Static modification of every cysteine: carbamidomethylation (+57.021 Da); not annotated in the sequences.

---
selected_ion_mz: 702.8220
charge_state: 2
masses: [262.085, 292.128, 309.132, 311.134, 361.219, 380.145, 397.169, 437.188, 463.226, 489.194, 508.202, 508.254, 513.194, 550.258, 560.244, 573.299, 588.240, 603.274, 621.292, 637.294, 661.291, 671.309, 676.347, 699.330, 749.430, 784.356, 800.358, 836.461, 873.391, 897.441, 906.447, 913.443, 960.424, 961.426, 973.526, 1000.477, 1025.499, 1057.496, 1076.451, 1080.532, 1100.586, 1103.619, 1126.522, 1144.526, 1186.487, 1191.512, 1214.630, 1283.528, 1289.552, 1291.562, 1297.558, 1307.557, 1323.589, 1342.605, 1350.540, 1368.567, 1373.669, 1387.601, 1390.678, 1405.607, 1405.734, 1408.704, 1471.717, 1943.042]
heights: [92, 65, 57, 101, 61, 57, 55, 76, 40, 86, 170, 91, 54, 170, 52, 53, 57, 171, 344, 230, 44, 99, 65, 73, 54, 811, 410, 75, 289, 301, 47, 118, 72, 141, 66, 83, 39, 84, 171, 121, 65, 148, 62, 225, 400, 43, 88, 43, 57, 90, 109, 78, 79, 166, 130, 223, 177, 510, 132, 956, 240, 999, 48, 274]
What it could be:
1) TDYQLYASGGSSR, high, 99%
Modified residues: none
Monoisotopic mass: 1403.6317 Da
Error: -1.6 ppm
Explained intensity: 20%
Backbone bonds with an ion: 6 of 12
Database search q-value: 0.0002
Order not fixed by the main ion series: T1-Y3, G9-R13
Fragment matches:
y5: 463.23
y6: 550.26
y9: 897.44
y10: 1025.50
b3: 380.15
b4: 508.20
b5: 621.29
b6: 784.36
b5-H2O: 603.27

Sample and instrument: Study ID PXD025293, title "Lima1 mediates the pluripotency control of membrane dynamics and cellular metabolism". Derived from Mus musculus. Sample details: treatment: proximity-dependent biotinylation of Lima1 interactors; extract: anti-biotin antibody enrichment of biotinylated peptides. Cleaved with trypsin. Spectra from timsTOF Pro. Charge deconvolution was applied to those fragments whose charge was readable.